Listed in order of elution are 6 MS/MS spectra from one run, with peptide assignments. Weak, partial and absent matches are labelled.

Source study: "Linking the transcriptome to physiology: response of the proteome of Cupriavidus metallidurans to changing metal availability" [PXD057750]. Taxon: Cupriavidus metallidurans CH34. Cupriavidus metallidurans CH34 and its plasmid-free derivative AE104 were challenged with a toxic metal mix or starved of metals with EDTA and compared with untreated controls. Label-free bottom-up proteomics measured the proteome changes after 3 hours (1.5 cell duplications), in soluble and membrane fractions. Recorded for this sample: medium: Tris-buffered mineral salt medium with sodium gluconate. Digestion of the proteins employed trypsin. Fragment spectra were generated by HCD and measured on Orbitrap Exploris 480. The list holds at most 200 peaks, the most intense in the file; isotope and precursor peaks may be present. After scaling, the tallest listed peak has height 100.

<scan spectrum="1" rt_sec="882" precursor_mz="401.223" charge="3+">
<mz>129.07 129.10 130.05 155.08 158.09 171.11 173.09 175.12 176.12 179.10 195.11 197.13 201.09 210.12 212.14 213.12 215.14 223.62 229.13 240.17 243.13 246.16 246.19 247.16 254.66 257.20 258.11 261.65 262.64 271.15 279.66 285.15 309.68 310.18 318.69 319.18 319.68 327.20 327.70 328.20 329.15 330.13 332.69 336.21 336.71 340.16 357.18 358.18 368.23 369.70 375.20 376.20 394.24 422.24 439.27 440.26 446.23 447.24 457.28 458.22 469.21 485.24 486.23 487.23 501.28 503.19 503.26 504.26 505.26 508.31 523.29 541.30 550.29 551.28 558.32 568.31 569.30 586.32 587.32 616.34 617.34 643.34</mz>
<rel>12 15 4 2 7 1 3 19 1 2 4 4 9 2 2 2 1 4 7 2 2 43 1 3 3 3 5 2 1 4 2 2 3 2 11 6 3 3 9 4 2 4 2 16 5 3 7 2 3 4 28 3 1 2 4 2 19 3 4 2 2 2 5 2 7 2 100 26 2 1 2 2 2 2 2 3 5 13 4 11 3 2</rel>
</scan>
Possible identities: {"KKAEELGAEAR": "very strong"}
Calculated mass: 1200.6463 Da
Matched intensity: 74%
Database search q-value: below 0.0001
Peaks accounted for: 503.26 y5; 246.16 y2; 375.20 y3; 504.26 y5+i; 175.12 y1; 446.23 y4; 129.10 b2^2; 586.32 b5; 129.07 internal GA; 616.34 y6; 201.09 internal AE; 357.18 y3-H2O; 229.13 y2-NH3; 158.09 y1-NH3; 486.23 y5-NH3; 569.30 b5-NH3; 258.11 internal GAE; 439.27 b4-H2O; 587.32 b5+i; 223.62 y4^2; 330.13 internal AEE; 457.28 b4; 568.31 b5-H2O; 617.34 y6+i; 447.24 y4+i; 247.16 y2+i; 257.20 b2; 376.20 y3+i; 173.09 internal AE-CO; 558.32 a5; 285.15 b5-NH3^2; 458.22 internal KAEE; 179.10 y3-H2O^2; 240.17 b2-NH3; 329.15 internal GAEA; 505.26 y5+2i; 485.24 y5-H2O; 358.18 y3-H2O+i; 243.13 y5-H2O^2; 171.11 internal LG; 176.12 y1+i

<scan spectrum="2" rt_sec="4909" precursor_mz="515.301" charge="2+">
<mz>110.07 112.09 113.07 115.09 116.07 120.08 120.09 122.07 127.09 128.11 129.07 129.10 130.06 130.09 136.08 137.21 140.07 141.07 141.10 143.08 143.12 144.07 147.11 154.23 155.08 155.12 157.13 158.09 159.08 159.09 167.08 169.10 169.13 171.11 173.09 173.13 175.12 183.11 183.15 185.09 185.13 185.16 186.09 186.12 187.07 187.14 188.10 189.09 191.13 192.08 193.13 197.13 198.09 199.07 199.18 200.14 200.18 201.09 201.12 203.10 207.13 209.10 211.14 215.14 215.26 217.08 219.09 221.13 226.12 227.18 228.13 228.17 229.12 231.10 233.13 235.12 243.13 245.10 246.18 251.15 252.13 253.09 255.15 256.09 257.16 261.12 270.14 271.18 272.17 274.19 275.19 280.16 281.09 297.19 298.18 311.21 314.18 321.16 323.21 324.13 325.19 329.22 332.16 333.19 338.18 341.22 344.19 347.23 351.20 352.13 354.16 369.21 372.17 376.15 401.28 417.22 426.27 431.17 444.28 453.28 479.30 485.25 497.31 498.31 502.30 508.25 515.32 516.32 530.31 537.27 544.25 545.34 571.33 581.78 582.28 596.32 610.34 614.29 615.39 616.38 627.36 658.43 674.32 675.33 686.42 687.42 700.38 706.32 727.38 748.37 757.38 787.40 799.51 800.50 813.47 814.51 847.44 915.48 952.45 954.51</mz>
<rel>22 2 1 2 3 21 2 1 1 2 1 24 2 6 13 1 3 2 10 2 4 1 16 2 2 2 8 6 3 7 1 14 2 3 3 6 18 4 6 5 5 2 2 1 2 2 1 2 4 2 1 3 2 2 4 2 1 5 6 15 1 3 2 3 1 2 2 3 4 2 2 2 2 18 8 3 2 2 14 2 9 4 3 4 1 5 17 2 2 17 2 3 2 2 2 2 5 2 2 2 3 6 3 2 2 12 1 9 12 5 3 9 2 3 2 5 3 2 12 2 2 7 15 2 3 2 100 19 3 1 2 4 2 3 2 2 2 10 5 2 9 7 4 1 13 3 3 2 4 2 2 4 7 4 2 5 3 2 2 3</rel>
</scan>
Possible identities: {"TEIALIDVR": "very strong"}
Calculated mass: 1028.5866 Da
Matched intensity: 13%
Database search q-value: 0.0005
Peaks accounted for: 175.12 y1; 231.10 b2; 274.19 y2; 203.10 a2; 686.42 y6; 799.51 y7; 158.09 y1-NH3; 615.39 y5; 502.30 y4; 275.19 y2+i; 616.38 y5+i; 112.09 R-NH3 immonium; 257.16 y2-NH3; 344.19 b3
Likely also present: NADKYGGLIEFYR (3+, m/z 515.93): 186.09 b2; 485.25 y3; 614.29 y4; 727.38 y5; 954.51 y8

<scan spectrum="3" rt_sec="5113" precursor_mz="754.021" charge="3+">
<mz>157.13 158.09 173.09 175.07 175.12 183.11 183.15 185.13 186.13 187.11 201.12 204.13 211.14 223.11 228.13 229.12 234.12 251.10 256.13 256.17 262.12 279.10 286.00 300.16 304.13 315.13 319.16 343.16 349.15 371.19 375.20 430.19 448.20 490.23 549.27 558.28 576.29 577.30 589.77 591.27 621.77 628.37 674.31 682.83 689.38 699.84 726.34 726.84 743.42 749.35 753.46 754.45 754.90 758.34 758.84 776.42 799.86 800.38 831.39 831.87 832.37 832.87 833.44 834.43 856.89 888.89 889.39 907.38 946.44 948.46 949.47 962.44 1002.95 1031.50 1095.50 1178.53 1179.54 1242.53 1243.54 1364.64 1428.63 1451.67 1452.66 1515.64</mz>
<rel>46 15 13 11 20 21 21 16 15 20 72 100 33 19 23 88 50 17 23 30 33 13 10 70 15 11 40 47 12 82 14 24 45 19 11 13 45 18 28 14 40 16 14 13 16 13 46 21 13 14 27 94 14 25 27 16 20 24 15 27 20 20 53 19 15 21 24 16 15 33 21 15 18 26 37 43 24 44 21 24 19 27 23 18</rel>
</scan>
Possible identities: {"AAIDLNFSSVM[+15.9949]M[+15.9949]DGSLKEDGK": "very strong"}
Calculated mass: 2259.0399 Da
Matched intensity: 59%
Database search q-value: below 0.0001
Peaks accounted for: 204.13 y2; 371.19 b4; 300.16 internal AID; 833.44 y8; 343.16 internal DLN; 726.34 y14-CH4SO^2; 576.29 y5; 448.20 y4; 1242.53 y11; 1178.53 y11-CH4SO; 621.77 y11^2; 319.16 y3; 1095.50 y10; 948.46 y9; 256.17 b3; 589.77 y11-CH4SO^2; 758.84 y14^2+i; 1451.67 y14-CH4SO; 831.87 y15^2; 1031.50 y10-CH4SO; 758.34 y14^2; 430.19 y4-H2O; 1364.64 y13-CH4SO; 1179.54 y11-CH4SO+i; 889.39 y16^2+i; 1452.66 y14-CH4SO+i; 949.47 y9+i; 888.89 y16^2; 726.84 y14-CH4SO^2+i; 1243.54 y11+i; 832.37 y15^2+i; 832.87 y15^2+2i; 187.11 y2-NH3; 1428.63 y13; 490.23 internal DLNF; 1515.64 y14; 577.30 y5+i; 1002.95 y18^2; 776.42 y7; 689.38 y6; 962.44 b18-H2O^2; 375.20 internal LNF; 558.28 y5-H2O; 349.15 internal NFS

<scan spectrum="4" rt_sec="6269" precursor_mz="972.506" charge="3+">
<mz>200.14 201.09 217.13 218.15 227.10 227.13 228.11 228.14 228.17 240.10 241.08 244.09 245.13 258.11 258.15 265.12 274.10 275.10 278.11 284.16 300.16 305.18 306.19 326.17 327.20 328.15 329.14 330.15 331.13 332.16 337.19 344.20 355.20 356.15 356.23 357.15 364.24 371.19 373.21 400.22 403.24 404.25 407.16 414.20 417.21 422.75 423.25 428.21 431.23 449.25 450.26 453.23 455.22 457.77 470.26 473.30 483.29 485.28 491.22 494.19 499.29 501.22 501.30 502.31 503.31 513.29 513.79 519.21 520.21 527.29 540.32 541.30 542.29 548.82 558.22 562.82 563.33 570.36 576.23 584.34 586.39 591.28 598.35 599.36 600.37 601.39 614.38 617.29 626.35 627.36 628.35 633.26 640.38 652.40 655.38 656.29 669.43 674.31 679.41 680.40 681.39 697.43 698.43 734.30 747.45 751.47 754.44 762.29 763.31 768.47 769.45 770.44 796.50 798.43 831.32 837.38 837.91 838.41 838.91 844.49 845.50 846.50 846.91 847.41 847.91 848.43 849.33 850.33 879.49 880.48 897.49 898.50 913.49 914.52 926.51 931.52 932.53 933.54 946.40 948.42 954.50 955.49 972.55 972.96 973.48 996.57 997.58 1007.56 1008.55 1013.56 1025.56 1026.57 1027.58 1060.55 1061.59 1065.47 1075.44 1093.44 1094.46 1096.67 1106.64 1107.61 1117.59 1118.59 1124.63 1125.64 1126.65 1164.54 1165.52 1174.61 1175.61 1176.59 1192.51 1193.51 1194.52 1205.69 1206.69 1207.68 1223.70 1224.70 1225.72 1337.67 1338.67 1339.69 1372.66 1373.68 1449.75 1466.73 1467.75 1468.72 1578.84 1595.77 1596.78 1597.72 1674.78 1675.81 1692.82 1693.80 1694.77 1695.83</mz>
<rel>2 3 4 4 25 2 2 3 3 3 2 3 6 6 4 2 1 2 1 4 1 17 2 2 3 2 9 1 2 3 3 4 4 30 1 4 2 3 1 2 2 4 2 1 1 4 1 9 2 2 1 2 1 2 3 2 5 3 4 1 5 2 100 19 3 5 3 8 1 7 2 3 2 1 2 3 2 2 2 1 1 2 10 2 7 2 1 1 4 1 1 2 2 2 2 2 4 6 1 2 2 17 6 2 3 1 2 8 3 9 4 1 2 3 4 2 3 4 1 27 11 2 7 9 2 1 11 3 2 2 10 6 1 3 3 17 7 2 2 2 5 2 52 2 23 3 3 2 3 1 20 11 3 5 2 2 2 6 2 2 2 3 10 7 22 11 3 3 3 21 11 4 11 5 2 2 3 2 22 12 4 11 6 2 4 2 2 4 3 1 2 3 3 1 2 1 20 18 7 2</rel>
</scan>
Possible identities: {"VKQELVAEQVVPEEYGGESPFVPVSAK": "very strong"}
Calculated mass: 2914.4964 Da
Matched intensity: 70%
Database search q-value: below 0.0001
Peaks accounted for: 501.30 y5; 356.15 internal PEE; 844.49 y8; 227.10 internal PE; 1223.70 b11; 1124.63 b10; 1174.61 y12; 1692.82 y16; 1025.56 b9; 502.31 y5+i; 305.18 y3; 931.52 y9; 697.43 b6; 1224.70 b11+i; 845.50 y8+i; 1175.61 y12+i; 1026.57 b9+i; 1125.64 b10+i; 1337.67 y13; 897.49 b8; 1117.59 y11; 598.35 b5; 428.21 internal VAEQ; 768.47 b7; 329.14 internal AEQ; 847.41 y16^2+i; 519.21 internal PEEY; 932.53 y9+i; 600.37 y6; 846.91 y16^2; 1118.59 y11+i; 245.13 internal PF; 258.11 internal QE; 698.43 b6+i; 898.50 b8+i; 1338.67 y13+i; 499.29 internal KQEL; 483.29 y5-H2O; 513.29 b9^2; 1060.55 y10; 422.75 y8^2; 669.43 a6; 258.15 internal VSA; 344.20 internal PFV; 355.20 internal PVSA; 217.13 internal PF-CO; 838.41 y16-NH3^2; 404.25 y4; 218.15 y2; 357.15 internal PEE+i; 1466.73 y14; 284.16 internal PVS; 513.79 b9^2+i; 470.26 internal QELV; 914.52 y9-NH3; 503.31 y5+2i; 240.10 internal QE-H2O; 371.19 internal QEL; 201.09 internal AE; 1206.69 b11-NH3; 1107.61 b10-NH3; 1027.58 b9+2i; 332.16 internal SPF; 747.45 y7; 1008.55 b9-NH3; 327.20 internal QVV; 1467.75 y14+i; 485.28 b4; 1595.77 y15; 228.17 b2; 1596.78 y15+i; 562.82 b10^2; 837.91 y16-H2O^2; 228.14 internal QV; 244.09 internal GGE; 306.19 y3+i; 933.54 y9+2i; 407.16 internal EYGG; 880.48 b8-NH3; 431.23 internal SPFV; 449.25 b8^2; 633.26 internal PEEYGG; 570.36 a5; 228.11 internal PE+i; 200.14 y2-H2O; 331.13 internal GGES; 846.50 y8+2i; 1205.69 b11-H2O; 599.36 b5+i; 680.40 b6-NH3; 847.91 y16^2+2i; 540.32 internal PFVPV; 1578.84 b14; 1674.78 y16-H2O; 1106.64 b10-H2O; 1007.56 b9-H2O; 879.49 b8-H2O; 576.23 internal PEEYG; 356.23 b3; 274.10 internal GES; 838.91 y16-NH3^2+i; 300.16 internal VAE; 330.15 internal AEQ+i; 679.41 b6-H2O; 278.11 internal YGG; 1675.81 y16-NH3; 423.25 y8^2+i; 455.22 internal VPEE; 520.21 internal PEEY+i

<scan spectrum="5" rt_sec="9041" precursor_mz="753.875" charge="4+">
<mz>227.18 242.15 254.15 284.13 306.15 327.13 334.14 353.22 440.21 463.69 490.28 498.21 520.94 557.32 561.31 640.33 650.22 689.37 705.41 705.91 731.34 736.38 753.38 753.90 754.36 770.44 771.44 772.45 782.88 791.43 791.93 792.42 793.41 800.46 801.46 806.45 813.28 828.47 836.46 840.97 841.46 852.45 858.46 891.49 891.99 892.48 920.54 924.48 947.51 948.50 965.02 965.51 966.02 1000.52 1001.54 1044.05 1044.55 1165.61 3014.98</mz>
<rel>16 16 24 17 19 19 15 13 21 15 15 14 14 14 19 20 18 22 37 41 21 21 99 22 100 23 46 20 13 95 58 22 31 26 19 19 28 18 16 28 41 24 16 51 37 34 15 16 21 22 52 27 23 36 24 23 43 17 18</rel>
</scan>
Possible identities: {"M[+15.9949]QMGGEYLSAFTVGDQLLWGAAEPLRR": "weak", "MQM[+15.9949]GGEYLSAFTVGDQLLWGAAEPLRR": "very weak"}
Too few site-determining ions to place the modification firmly.
Peaks accounted for (first sequence): 791.43 y14^2; 791.93 y14^2+i; 965.02 y17^2; 891.49 y16^2; 1044.55 y19^2+i; 705.91 y12^2+i; 705.41 y12^2; 891.99 y16^2+i; 1000.52 y18^2; 813.28 b7; 840.97 y15^2; 965.51 y17^2+i; 1044.05 y19^2; 966.02 y17^2+2i; 650.22 b6

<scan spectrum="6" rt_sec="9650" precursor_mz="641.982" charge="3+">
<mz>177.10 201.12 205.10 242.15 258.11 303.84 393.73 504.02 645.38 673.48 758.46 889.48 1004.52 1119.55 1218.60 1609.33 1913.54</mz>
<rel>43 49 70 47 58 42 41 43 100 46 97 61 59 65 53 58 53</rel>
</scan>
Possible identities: {"FGLQEMVDDMLDNLRK": "strong"}
Calculated mass: 1922.9230 Da
Matched intensity: 66%
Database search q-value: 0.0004
Peaks accounted for: 645.38 y5; 758.46 y6; 205.10 b2; 1119.55 y9; 889.48 y7; 1004.52 y8; 258.11 internal QE; 1218.60 y10; 242.15 internal LQ; 177.10 a2